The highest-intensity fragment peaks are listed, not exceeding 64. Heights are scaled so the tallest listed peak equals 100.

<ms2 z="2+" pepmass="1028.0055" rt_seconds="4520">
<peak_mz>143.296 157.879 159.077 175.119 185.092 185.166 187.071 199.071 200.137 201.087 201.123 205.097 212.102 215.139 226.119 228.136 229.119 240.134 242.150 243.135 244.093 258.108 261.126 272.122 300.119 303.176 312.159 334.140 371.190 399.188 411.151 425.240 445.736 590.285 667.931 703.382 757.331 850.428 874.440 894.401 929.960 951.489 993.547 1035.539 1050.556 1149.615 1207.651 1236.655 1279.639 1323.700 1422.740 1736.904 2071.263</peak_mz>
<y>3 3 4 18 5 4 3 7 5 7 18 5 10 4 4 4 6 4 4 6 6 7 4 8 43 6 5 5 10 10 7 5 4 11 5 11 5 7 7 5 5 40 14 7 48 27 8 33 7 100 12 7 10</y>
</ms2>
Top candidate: FGEPSDVSSVVTFLASEGAR (prob. 0.99)
PTMs: none; Formula: C90H139N23O32; Calculated monoisotopic mass: 2053.9956 Da; Mass error: +0.4 ppm; Bonds covered: 13 of 19; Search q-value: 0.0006
Ion assignments: {"175.12": "y1", "303.18": "y3", "590.29": "y6", "703.38": "y7", "850.43": "y8", "951.49": "y9", "1050.56": "y10", "1149.62": "y11", "1236.66": "y12", "1323.70": "y13", "1422.74": "y14", "205.10": "b2", "334.14": "b3", "159.08": "int(AS)", "185.09": "int(PS)", "187.07": "int(GE)", "201.12": "int(VT)", "258.11": "int(EGA)", "300.12": "int(PSD)", "399.19": "int(PSDV)"}

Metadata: The peptides result from digestion with trypsin.